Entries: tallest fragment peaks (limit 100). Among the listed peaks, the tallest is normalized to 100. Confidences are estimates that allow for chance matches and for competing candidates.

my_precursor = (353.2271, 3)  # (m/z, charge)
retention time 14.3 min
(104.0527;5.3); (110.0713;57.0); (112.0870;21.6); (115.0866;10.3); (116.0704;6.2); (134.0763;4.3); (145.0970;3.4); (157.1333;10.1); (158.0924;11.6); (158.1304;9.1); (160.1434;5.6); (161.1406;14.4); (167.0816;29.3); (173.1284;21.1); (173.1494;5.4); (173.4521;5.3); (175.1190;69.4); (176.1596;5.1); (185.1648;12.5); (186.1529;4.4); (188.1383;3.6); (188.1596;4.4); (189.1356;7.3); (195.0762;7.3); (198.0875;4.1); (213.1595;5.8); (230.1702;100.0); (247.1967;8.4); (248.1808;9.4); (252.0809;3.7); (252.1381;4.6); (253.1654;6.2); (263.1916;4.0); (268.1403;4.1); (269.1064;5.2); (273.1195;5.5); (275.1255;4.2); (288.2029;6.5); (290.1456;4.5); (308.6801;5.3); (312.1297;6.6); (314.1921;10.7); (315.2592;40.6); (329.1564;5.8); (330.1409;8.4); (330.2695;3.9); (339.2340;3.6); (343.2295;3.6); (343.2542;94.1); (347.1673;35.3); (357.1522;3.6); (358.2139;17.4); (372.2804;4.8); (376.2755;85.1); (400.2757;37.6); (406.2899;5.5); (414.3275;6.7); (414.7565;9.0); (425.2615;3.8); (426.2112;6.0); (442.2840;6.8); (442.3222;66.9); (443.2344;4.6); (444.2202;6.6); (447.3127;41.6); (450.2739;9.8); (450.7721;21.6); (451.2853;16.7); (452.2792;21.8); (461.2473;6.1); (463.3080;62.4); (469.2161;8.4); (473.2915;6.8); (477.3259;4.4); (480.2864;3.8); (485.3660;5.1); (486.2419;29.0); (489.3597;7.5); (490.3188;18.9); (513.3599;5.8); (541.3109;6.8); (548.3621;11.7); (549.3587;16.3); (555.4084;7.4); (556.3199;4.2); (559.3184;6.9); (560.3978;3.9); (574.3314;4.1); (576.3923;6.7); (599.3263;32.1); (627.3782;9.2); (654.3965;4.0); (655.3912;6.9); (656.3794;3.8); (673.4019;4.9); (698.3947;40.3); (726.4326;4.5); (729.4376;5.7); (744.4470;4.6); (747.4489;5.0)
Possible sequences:
  (tmt)-IVIRGDR (confidence 99%)
Elemental formula: C43[13C]4H85N14[15N]O12; Mass error: -1.1 ppm; Bond coverage: 6 of 6; Protein: Rab-like protein 6 (RABL6, Q3YEC7); Location: 46-52; Protein's organism: Homo sapiens; Measured neutral mass: 1056.659 Da
Interpreted peaks:
112.0870 → R-NH3 immonium
158.0924 → y1-NH3
175.1190 → y1
230.1702 → tag ion
252.1381 → y4(2+)
273.1195 → y2-NH3
290.1456 → y2
308.6801 → y5(2+)
315.2592 → a1
329.1564 → y3-H2O
330.1409 → y3-NH3
343.2542 → b1
347.1673 → y3
358.2139 → y6(2+)
414.3275 → a2
442.2840 → b6(2+)
442.3222 → b2
486.2419 → y4-NH3
555.4084 → b3
599.3263 → y5-NH3
698.3947 → y6-NH3

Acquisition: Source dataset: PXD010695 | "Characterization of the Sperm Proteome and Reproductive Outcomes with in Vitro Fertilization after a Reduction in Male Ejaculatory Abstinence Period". This sample is of Homo sapiens origin. Recorded for this sample: material: sperm from semen; clinical group: normal. The digestion used trypsin. Fragmentation was carried out by HCD, with Orbitrap Fusion as the instrument.